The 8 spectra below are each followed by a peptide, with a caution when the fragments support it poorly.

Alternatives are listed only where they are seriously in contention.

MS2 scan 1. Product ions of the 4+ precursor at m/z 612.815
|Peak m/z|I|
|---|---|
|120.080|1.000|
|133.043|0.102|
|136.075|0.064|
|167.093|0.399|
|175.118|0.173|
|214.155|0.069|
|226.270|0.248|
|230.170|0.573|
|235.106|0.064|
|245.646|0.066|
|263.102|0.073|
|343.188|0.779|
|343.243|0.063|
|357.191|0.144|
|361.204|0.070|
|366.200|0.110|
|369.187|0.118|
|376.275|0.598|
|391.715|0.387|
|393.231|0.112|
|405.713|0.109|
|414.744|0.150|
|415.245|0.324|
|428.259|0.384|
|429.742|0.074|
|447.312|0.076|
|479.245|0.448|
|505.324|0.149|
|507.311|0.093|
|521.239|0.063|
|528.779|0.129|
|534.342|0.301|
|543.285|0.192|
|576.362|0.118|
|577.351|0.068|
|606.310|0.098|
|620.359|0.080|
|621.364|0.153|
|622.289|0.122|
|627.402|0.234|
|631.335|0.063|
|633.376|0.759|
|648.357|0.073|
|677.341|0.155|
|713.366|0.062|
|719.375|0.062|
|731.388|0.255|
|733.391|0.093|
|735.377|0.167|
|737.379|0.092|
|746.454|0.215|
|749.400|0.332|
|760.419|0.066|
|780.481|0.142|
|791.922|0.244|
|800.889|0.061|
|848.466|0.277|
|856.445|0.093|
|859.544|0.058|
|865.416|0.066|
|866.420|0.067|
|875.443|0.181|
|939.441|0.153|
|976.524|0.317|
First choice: (+229.16)-MC(+57.02)TLIDK(+229.16)FDEH(+57.02)DGPVR [75%]; else anything else [25%]
Explained peaks:
120.080 F immonium
133.043 C(cam) immonium
175.118 y1
230.170 tag ion
361.204 b1
369.187 y6(2+)
428.259 y4
521.239 b2
543.285 y5
620.359 int. DK(+229.16)F
622.289 b3
735.377 b4
737.379 y6
749.400 int. K(+229.16)FDE
791.922 b9(2+)
800.889 y11(2+)
848.466 b5
856.445 b10(2+)
866.420 y7

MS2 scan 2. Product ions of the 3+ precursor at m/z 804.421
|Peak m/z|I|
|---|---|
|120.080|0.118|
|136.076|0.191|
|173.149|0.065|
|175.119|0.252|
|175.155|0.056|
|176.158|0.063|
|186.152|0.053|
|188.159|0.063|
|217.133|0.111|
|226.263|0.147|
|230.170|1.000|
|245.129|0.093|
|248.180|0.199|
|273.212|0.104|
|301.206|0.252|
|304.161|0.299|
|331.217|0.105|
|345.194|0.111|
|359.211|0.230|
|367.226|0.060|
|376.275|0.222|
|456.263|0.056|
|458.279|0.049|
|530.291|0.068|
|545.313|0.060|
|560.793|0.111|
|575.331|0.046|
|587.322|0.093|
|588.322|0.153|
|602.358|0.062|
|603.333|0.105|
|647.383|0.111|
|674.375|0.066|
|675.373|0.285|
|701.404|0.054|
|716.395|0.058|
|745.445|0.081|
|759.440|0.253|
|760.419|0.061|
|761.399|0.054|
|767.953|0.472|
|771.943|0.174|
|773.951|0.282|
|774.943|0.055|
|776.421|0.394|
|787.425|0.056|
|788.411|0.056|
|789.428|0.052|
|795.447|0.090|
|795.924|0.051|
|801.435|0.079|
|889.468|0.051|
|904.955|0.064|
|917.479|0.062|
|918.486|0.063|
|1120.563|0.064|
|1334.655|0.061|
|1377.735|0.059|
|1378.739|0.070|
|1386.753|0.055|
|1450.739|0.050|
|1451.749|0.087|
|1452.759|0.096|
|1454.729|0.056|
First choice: (+229.16)-EPFPTIYVDSQK(+229.16)EN(+0.98)ER [95%]; else (+229.16)-EPFPTIYVDSQ(+0.98)K(+229.16)ENER [5%]
Same sequence; the site is what is uncertain.
Modifications: a TMT 6/10/11-plex tag on the N-terminus, a TMT 6/10/11-plex tag on K12 and deamidation on N14
Order taken from the database: P4-T5, I6-Y7, V8-D9, S10-N14
Explained peaks under the best match:
120.080 F immonium
136.076 Y immonium
175.119 y1
230.170 tag ion
304.161 y2
331.217 a1
359.211 b1
456.263 b2
560.793 y7(2+)
575.331 a3
603.333 b3
801.435 b5
904.955 y13(2+)
1120.563 y7
1334.655 y9

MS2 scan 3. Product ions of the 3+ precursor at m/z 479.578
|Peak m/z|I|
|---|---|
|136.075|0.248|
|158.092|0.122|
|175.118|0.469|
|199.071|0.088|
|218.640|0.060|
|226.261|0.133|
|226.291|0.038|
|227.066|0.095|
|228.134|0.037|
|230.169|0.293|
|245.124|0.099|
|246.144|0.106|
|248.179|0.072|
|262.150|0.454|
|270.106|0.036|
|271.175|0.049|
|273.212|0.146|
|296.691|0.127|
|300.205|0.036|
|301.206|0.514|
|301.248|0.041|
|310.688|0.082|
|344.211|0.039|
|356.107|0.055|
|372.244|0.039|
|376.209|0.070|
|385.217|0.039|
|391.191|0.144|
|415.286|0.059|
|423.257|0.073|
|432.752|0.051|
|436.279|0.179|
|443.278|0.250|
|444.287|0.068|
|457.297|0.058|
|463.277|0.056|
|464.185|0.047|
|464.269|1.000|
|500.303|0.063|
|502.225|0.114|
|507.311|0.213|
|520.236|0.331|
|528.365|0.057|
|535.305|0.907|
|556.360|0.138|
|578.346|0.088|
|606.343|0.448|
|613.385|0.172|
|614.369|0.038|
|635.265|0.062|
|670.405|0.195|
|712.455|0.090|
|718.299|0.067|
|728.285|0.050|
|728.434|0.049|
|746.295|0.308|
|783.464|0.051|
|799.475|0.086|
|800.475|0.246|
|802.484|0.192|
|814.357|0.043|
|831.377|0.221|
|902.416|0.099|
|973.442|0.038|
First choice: (+229.16)-AYAALT(-18.01)DEESR [85%]; else anything else [15%]
Modifications: a TMT 6/10/11-plex tag on the N-terminus and dehydration on T6
Order taken from the database: none
Explained peaks:
136.075 Y immonium
158.092 y1-17
175.118 y1
199.071 int. T(-18.01)D
230.169 tag ion
245.124 y2-17
262.150 y2
273.212 a1
301.206 b1
391.191 y3
436.279 a2
464.269 b2
502.225 y4-18
507.311 a3
520.236 y4
535.305 b3
578.346 a4
606.343 b4
635.265 y5
718.299 y6
814.357 y7-17
831.377 y7
902.416 y8

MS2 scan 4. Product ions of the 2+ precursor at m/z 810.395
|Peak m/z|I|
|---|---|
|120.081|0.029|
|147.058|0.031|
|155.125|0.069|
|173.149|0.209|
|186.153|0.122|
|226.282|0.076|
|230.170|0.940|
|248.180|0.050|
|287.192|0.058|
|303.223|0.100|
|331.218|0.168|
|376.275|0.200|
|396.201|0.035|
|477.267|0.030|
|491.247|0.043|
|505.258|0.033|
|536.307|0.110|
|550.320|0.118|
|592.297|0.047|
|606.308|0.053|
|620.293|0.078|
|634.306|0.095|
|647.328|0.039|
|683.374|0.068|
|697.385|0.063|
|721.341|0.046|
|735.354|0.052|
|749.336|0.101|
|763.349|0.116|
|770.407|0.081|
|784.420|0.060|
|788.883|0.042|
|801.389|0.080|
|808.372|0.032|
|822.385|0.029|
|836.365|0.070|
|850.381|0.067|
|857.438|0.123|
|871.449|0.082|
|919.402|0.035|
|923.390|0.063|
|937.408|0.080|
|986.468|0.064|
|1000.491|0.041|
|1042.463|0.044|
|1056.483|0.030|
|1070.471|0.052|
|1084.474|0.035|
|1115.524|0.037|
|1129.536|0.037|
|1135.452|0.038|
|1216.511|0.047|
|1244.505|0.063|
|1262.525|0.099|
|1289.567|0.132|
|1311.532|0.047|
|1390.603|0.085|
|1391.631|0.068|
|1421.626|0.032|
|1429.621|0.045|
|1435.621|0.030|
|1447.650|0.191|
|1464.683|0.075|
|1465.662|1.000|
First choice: (+229.16)-TC(+57.02)EE(+14.02)SSFC(+57.02)K(+229.16) [50%]; else (+229.16)-TC(+57.02)E(+14.02)ESSFC(+57.02)K(+229.16) [40%]
Same sequence; the site is what is uncertain.
Explained peaks under the best match:
120.081 F immonium
230.170 tag ion
303.223 a1
331.218 b1
376.275 y1
491.247 b2
536.307 y2
592.297 a3
620.293 b3
683.374 y3
735.354 a4
763.349 b4
770.407 y4
801.389 precursor-18(2+)
822.385 a5
850.381 b5
857.438 y5
919.402 b6-18
937.408 b6
1000.491 y6
1056.483 a7
1084.474 b7
1129.536 y7
1216.511 a8
1244.505 b8
1289.567 y8

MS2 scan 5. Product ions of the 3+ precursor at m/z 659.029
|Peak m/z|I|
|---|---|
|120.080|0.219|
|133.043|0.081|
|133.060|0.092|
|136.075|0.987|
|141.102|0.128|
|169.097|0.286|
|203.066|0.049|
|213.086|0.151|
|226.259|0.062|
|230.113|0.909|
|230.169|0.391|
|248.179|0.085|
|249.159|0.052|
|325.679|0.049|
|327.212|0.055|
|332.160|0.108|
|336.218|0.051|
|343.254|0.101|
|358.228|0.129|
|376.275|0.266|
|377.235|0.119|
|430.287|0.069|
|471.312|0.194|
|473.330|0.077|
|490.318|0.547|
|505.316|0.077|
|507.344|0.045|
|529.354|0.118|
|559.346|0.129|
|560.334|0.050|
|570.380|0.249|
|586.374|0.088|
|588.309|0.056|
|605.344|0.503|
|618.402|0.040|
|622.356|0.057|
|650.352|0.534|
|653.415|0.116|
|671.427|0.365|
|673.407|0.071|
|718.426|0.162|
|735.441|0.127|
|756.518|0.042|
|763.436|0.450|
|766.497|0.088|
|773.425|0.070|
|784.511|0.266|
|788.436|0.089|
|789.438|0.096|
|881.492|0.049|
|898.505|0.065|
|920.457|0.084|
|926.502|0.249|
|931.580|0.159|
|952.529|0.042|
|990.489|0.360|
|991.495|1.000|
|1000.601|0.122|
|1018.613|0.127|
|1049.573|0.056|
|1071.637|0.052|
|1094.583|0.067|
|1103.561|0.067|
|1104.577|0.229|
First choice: (+229.16)-FIC(+57.02)IYPAYLN(+0.98)NK(+229.16) [70%]; else (+229.16)-FIC(+57.02)IYPAYLNN(+0.98)K(+229.16) [30%]
Same sequence; the site is what is uncertain.
Explained peaks under the best match:
120.080 F immonium
133.043 C(cam) immonium
136.075 Y immonium
230.169 tag ion
332.160 int. YPA
376.275 y1
377.235 b1
490.318 b2
605.344 y3
622.356 a3
650.352 b3
718.426 y4
735.441 a4
763.436 b4
881.492 y5
898.505 a5
926.502 b5
952.529 y6
1049.573 y7
1094.583 b7

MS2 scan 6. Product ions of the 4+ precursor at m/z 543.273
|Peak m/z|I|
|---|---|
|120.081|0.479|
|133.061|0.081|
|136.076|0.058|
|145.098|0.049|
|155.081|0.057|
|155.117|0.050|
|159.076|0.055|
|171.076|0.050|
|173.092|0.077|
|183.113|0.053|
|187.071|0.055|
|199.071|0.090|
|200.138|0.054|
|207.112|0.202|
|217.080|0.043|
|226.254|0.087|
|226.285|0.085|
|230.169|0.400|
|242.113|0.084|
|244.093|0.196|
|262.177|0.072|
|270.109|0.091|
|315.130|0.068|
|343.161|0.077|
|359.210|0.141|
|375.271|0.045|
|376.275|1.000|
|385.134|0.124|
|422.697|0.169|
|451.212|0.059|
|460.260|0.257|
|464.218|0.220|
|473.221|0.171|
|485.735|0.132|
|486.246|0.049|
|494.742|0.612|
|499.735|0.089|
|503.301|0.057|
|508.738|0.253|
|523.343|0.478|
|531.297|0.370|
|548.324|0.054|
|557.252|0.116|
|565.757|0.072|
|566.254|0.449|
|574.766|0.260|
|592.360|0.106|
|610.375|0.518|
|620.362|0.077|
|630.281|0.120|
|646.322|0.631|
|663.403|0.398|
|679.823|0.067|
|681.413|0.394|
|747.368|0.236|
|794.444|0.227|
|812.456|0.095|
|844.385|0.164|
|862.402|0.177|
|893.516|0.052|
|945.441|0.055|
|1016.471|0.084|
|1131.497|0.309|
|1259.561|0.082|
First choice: (+229.16)-ETADTDT(-18.01)ADQVMASFK(+229.16) [70%]; else (+229.16)-ETADTD(-18.01)TADQVMASFK(+229.16) [15%]; else anything else [15%]
Same sequence; the site is what is uncertain.
Explained peaks under the best match:
120.081 F immonium
145.098 int. TA-28
155.081 int. T(-18.01)A
159.076 int. AS
171.076 int. DT(-18.01)-28
173.092 int. TA
187.071 int. AD
199.071 int. DT(-18.01)
217.080 int. DT
230.169 tag ion
244.093 int. DQ
262.177 y2(2+)
270.109 int. DT(-18.01)A
315.130 int. ADQ
343.161 int. DQV
359.210 b1
376.275 y1
385.134 int. DT(-18.01)AD
460.260 b2
503.301 a3
523.343 y2
531.297 b3
592.360 y3-18
610.375 y3
646.322 b4
663.403 y4-18
681.413 y4
747.368 b5
794.444 y5-18
812.456 y5
844.385 b6-18
862.402 b6
893.516 y6-18
945.441 b7
1016.471 b8
1131.497 b9
1259.561 b10

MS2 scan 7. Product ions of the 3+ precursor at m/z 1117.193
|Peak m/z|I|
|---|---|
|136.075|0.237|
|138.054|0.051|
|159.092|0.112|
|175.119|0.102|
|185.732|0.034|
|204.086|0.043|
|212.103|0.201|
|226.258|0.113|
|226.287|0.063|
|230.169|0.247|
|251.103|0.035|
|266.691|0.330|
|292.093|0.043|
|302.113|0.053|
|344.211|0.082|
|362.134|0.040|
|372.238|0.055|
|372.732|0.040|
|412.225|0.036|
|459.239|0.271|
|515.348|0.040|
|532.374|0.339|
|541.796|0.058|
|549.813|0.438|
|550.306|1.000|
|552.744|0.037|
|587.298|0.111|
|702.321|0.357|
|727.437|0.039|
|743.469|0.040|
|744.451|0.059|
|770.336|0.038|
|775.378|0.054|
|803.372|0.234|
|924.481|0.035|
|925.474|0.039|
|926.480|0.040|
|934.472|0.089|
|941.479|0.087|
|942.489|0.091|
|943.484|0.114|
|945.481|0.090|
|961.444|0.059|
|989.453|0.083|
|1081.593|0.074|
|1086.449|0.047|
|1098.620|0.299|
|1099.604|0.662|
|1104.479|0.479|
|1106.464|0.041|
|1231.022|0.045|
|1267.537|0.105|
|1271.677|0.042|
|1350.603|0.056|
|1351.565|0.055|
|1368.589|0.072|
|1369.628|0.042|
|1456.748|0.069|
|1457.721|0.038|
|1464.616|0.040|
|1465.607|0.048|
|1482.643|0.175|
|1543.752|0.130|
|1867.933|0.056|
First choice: (+229.16)-NDQDTWDYTNPNLSGQGDPGSNPN(+0.98)K(+229.16)R [98%]
Modifications: a TMT 6/10/11-plex tag on the N-terminus, deamidation on N24 and a TMT 6/10/11-plex tag on K25
Order taken from the database: P11-L13, G15-D18, P19-N22, P23-N24
Explained peaks:
136.075 Y immonium
159.092 W immonium
175.119 y1
212.103 int. NP
230.169 tag ion
266.691 y2(2+)
302.113 int. WD
344.211 b1
372.732 y4(2+)
459.239 b2
515.348 y2-17
532.374 y2
541.796 y8-17(2+)
550.306 y8(2+)
587.298 b3
702.321 b4
727.437 y4-17
744.451 y4
775.378 a5
803.372 b5
925.474 y16-18(2+)
934.472 y16(2+)
989.453 b6
1081.593 y8-18
1086.449 b7-18
1099.604 y8
1104.479 b7
1267.537 b8
1351.565 b9-17
1368.589 b9
1456.748 y12
1464.616 b10-18
1465.607 b10-17
1482.643 b10
1543.752 y13
1867.933 y16

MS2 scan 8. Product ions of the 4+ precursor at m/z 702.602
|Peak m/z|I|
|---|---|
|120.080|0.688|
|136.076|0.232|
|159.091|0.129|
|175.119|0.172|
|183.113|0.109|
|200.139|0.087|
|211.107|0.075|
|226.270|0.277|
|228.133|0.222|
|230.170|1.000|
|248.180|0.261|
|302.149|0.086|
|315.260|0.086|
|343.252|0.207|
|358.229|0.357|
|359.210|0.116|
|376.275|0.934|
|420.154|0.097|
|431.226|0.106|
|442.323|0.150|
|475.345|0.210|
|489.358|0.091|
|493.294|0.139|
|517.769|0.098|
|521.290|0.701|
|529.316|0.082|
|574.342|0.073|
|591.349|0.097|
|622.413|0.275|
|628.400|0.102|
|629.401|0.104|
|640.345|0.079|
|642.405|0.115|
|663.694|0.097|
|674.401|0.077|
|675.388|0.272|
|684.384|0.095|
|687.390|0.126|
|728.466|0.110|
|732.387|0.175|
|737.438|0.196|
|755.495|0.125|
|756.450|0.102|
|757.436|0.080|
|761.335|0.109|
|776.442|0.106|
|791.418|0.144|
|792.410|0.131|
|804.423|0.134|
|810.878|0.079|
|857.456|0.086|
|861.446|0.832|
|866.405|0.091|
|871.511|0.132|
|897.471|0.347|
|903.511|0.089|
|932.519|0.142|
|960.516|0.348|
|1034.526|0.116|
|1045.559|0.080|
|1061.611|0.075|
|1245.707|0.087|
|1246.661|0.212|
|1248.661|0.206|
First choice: (+229.16)-QYPWGVVQVEN(+0.98)ENHC(+57.02)DFVK(+229.16) [50%]; else (+229.16)-QYPWGVVQVENEN(+0.98)HC(+57.02)DFVK(+229.16) [45%]
Same sequence; the site is what is uncertain.
Explained peaks under the best match:
120.080 F immonium
136.076 Y immonium
159.091 W immonium
200.139 int. VQ-28
228.133 int. VQ
230.170 tag ion
358.229 b1
376.275 y1
475.345 y2
493.294 a2
517.769 y6(2+)
521.290 b2
622.413 y3
737.438 y4
804.423 b4
810.878 y11(2+)
861.446 b5
866.405 y12-17(2+)
897.471 y5
932.519 a6
960.516 b6
1034.526 y6

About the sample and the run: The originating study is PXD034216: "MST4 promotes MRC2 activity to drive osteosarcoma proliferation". Biological source: Homo sapiens. Sample conditions: strain: SaOS-2; material: osteosarcoma cells; tmt mix: MST4 overexpression and empty vector control, three replicates each. The sample was digested using trypsin. MS2 spectra: HCD, acquired on Orbitrap Fusion.